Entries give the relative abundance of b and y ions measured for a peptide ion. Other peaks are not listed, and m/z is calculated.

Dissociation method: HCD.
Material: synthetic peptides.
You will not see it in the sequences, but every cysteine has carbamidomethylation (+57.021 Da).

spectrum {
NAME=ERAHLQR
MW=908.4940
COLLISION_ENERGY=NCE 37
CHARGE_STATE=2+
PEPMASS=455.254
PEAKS
- "175.119","1000" (y(1))
- "247.627","79" (b(4)(2+))
- "277.164","180" (y(4)(2+))
- "286.151","277" (b(2))
- "303.178","214" (y(2))
- "304.169","93" (b(5)(2+))
- "312.682","179" (y(5)(2+))
- "357.188","71" (b(3))
- "368.198","79" (b(6)(2+))
- "390.733","571" (y(6)(2+))
- "416.262","374" (y(3))
- "494.247","498" (b(4))
- "553.320","326" (y(4))
- "607.331","332" (b(5))
- "624.358","594" (y(5))
- "735.390","259" (b(6))
}

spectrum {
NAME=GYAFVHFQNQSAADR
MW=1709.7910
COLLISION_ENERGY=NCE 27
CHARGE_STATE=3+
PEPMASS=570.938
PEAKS
- "175.119","83" (y(1))
- "216.614","5" (y(4)(2+))
- "221.092","495" (b(2))
- "260.130","8" (y(5)(2+))
- "290.146","24" (y(2))
- "292.129","181" (b(3))
- "324.159","11" (y(6)(2+))
- "361.183","89" (y(3))
- "381.180","10" (y(7)(2+))
- "432.220","173" (y(4))
- "439.198","17" (b(4))
- "445.210","4" (y(8)(2+))
- "475.730","5" (b(8)(2+))
- "518.744","16" (y(9)(2+))
- "519.252","372" (y(5))
- "532.751","24" (b(9)(2+))
- "538.266","9" (b(5))
- "587.273","355" (y(10)(2+))
- "596.780","24" (b(10)(2+))
- "636.808","187" (y(11)(2+))
- "640.296","12" (b(11)(2+))
- "647.311","64" (y(6))
- "675.325","14" (b(6))
- "710.342","348" (y(12)(2+))
- "711.333","51" (b(13)(2+))
- "745.860","1000" (y(13)(2+))
- "761.354","73" (y(7))
- "822.393","11" (b(7))
- "827.392","5" (y(14)(2+))
- "889.412","54" (y(8))
- "950.452","27" (b(8))
- "1036.481","96" (y(9))
- "1064.495","19" (b(9))
- "1173.540","28" (y(10))
- "1192.553","4" (b(10))
- "1272.608","3" (y(11))
}

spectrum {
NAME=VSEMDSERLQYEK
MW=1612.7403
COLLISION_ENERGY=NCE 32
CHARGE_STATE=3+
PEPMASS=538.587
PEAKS
- "147.113","225" (y(1))
- "187.108","127" (b(2))
- "276.155","73" (y(2))
- "439.219","97" (y(3))
- "526.772","156" (y(8)(2+))
- "584.286","125" (y(9)(2+))
- "649.806","350" (y(10)(2+))
- "714.327","400" (y(11)(2+))
- "757.843","1000" (y(12)(2+))
- "836.462","19" (y(6))
- "1052.537","28" (y(8))
- "1167.564","81" (y(9))
- "1298.604","69" (y(10))
}

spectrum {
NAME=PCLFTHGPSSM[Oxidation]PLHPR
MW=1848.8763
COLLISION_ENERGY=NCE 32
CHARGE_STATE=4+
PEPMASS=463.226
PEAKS
- "175.119","205" (y(1))
- "205.119","49" (y(3)(2+))
- "258.091","251" (b(2))
- "272.172","542" (y(2))
- "310.187","172" (y(5)(2+))
- "346.511","28" (y(9)(3+))
- "371.175","161" (b(3))
- "378.679","141" (b(6)(2+))
- "407.189","181" (b(7)(2+))
- "409.231","687" (y(3))
- "499.232","133" (b(9)(2+))
- "518.243","36" (b(4))
- "519.263","113" (y(9)(2+))
- "522.315","160" (y(4))
- "542.748","161" (b(10)(2+))
- "547.774","82" (y(10)(2+))
- "619.367","1000" (y(5))
- "666.828","32" (y(12)(2+))
- "740.362","39" (y(13)(2+))
- "766.403","96" (y(6))
- "853.435","35" (y(7))
- "940.467","44" (y(8))
}

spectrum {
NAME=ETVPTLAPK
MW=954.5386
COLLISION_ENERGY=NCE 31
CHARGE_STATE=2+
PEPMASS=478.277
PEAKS
- "147.113","74" (y(1))
- "231.098","100" (b(2))
- "244.166","344" (y(2))
- "313.697","743" (y(6)(2+))
- "315.203","143" (y(3))
- "363.231","27" (y(7)(2+))
- "428.287","86" (y(4))
- "529.334","145" (y(5))
- "626.387","1000" (y(6))
- "725.456","104" (y(7))
}

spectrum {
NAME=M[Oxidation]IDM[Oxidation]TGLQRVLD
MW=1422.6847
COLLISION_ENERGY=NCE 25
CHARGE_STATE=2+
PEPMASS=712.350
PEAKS
- "134.045","8" (y(1))
- "247.129","137" (y(2))
- "261.127","229" (b(2))
- "346.197","41" (y(3))
- "376.154","146" (b(3))
- "502.298","207" (y(4))
- "523.189","86" (b(4))
- "524.776","8" (y(9)(2+))
- "539.755","317" (b(9)(2+))
- "582.290","21" (y(10)(2+))
- "589.289","1000" (b(10)(2+))
- "624.237","77" (b(5))
- "630.357","166" (y(5))
- "638.832","10" (y(11)(2+))
- "645.831","442" (b(11)(2+))
- "681.258","27" (b(6))
- "743.441","66" (y(6))
- "794.342","51" (b(7))
- "800.462","234" (y(7))
- "901.510","171" (y(8))
- "922.401","43" (b(8))
- "1048.546","113" (y(9))
- "1078.502","54" (b(9))
- "1163.573","360" (y(10))
- "1177.570","73" (b(10))
- "1276.657","24" (y(11))
}

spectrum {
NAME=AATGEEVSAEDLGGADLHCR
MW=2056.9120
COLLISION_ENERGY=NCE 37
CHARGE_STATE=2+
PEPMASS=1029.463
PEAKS
- "143.081","122" (b(2))
- "175.119","247" (y(1))
- "244.129","96" (b(3))
- "335.150","291" (y(2))
- "430.193","98" (b(5))
- "472.209","212" (y(3))
- "559.236","136" (b(6))
- "585.293","1000" (y(4))
- "700.320","180" (y(5))
- "828.378","129" (y(7))
- "885.400","570" (y(8))
- "998.484","824" (y(9))
- "1113.511","437" (y(10))
- "1242.553","362" (y(11))
- "1313.590","226" (y(12))
- "1400.622","811" (y(13))
- "1499.691","282" (y(14))
- "1628.733","97" (y(15))
}

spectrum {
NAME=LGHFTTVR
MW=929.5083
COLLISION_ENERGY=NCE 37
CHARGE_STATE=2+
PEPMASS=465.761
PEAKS
- "171.113","16" (b(2))
- "175.119","272" (y(1))
- "274.187","53" (y(2))
- "308.172","203" (b(3))
- "375.235","74" (y(3))
- "380.709","270" (y(6)(2+))
- "409.219","84" (y(7)(2+))
- "455.240","11" (b(4))
- "476.283","495" (y(4))
- "556.288","3" (b(5))
- "623.351","1000" (y(5))
- "657.336","4" (b(6))
- "760.410","50" (y(6))
- "817.432","76" (y(7))
}

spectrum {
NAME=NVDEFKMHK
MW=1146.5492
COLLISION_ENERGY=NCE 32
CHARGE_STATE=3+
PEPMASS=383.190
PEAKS
- "147.113","1000" (y(1))
- "208.110","95" (y(3)(2+))
- "214.119","102" (b(2))
- "284.172","461" (y(2))
- "345.691","235" (y(5)(2+))
- "410.213","82" (y(6)(2+))
- "415.212","402" (y(3))
- "467.726","353" (y(7)(2+))
- "517.260","73" (y(8)(2+))
- "543.307","155" (y(4))
- "690.376","219" (y(5))
- "819.418","76" (y(6))
- "934.445","77" (y(7))
}

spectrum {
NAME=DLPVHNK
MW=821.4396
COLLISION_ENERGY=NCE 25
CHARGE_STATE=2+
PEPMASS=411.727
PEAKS
- "147.113","50" (y(1))
- "229.118","170" (b(2))
- "261.156","54" (y(2))
- "297.672","1000" (y(5)(2+))
- "326.171","15" (b(3))
- "354.214","52" (y(6)(2+))
- "398.215","179" (y(3))
- "497.283","81" (y(4))
- "562.298","16" (b(5))
- "594.336","987" (y(5))
- "676.341","10" (b(6))
}

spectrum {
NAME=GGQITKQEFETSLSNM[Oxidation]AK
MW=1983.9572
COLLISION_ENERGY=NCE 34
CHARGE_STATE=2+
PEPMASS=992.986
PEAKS
- "147.113","160" (y(1))
- "218.150","150" (y(2))
- "243.109","1000" (b(3))
- "356.193","161" (b(4))
- "365.185","201" (y(3))
- "457.241","218" (b(5))
- "566.260","198" (y(5))
- "679.344","134" (y(6))
- "713.394","259" (b(7))
- "842.437","210" (b(8))
- "867.424","204" (y(8))
- "989.505","103" (b(9))
- "996.467","143" (y(9))
- "1272.578","164" (y(11))
- "1629.779","140" (y(14))
}

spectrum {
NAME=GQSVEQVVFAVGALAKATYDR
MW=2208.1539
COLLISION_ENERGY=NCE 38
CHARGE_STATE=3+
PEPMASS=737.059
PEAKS
- "175.119","381" (y(1))
- "186.087","648" (b(2))
- "273.119","357" (b(3))
- "290.146","21" (y(2))
- "377.198","13" (y(6)(2+))
- "412.717","21" (y(7)(2+))
- "453.209","49" (y(3))
- "469.259","18" (y(8)(2+))
- "504.777","46" (y(9)(2+))
- "533.288","157" (y(10)(2+))
- "554.257","153" (y(4))
- "582.822","141" (y(11)(2+))
- "618.341","144" (y(12)(2+))
- "625.294","339" (y(5))
- "691.875","200" (y(13)(2+))
- "741.409","152" (y(14)(2+))
- "753.389","287" (y(6))
- "790.943","41" (y(15)(2+))
- "824.426","401" (y(7))
- "854.973","16" (y(16)(2+))
- "919.494","18" (y(17)(2+))
- "937.510","277" (y(8))
- "1008.547","164" (y(9))
- "1065.569","1000" (y(10))
- "1164.637","449" (y(11))
- "1235.674","419" (y(12))
- "1382.743","448" (y(13))
- "1481.811","221" (y(14))
- "1580.880","51" (y(15))
}

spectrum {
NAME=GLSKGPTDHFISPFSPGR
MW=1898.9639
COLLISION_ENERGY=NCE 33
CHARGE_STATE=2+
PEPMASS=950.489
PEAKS
- "171.113","112" (b(2))
- "175.119","303" (y(1))
- "258.145","157" (b(3))
- "329.193","359" (y(3))
- "416.225","196" (y(4))
- "443.261","190" (b(5))
- "660.346","646" (y(6))
- "729.362","156" (y(13)(2+))
- "747.378","805" (y(7))
- "756.389","129" (b(8))
- "757.873","472" (y(14)(2+))
- "821.920","265" (y(15)(2+))
- "860.462","482" (y(8))
- "865.436","283" (y(16)(2+))
- "893.448","110" (b(9))
- "1007.531","594" (y(9))
- "1040.516","133" (b(10))
- "1144.590","1000" (y(10))
- "1153.600","118" (b(11))
- "1240.632","143" (b(12))
- "1259.617","223" (y(11))
- "1457.717","458" (y(13))
- "1514.739","710" (y(14))
}

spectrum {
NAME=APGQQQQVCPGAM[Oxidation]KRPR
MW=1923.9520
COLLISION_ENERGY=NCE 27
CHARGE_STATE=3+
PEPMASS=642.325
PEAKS
- "169.097","191" (b(2))
- "226.119","53" (b(3))
- "272.172","43" (y(2))
- "278.688","32" (y(4)(2+))
- "354.177","230" (b(4))
- "464.761","138" (y(8)(2+))
- "482.236","123" (b(5))
- "544.776","200" (y(9)(2+))
- "594.310","283" (y(10)(2+))
- "610.294","85" (b(6))
- "658.340","323" (y(11)(2+))
- "722.369","544" (y(12)(2+))
- "786.398","691" (y(13)(2+))
- "837.421","53" (b(8))
- "850.428","123" (y(14)(2+))
- "878.938","1000" (y(15)(2+))
- "927.465","94" (y(16)(2+))
- "997.452","39" (b(9))
}